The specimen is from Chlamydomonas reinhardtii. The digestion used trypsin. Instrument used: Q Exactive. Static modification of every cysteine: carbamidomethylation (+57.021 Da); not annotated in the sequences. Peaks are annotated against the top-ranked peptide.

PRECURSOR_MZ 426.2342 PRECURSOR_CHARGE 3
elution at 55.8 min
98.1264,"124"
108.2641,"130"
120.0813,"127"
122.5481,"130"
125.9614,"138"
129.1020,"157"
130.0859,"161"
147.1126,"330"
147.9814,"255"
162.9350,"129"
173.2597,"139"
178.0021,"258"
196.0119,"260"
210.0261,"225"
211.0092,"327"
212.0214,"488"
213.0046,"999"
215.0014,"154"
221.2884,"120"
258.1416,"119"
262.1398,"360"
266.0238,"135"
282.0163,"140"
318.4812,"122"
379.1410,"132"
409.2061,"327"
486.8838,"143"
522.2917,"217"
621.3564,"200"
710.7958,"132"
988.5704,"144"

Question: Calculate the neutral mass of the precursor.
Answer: 1275.681 Da, the result of (m/z minus 1.00728) times 3.

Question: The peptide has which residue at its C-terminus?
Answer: The residue is lysine (K).

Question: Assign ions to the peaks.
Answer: 262.14: y2; 147.11: y1; 409.21: y3; 522.29: y4; 621.36: y5; 130.09: y1-NH3; 129.10: y1-H2O; 120.08: immonium F; 258.14: b2

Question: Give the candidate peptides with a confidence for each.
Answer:
#1 EKVNNAVLFDK - near certain, 99%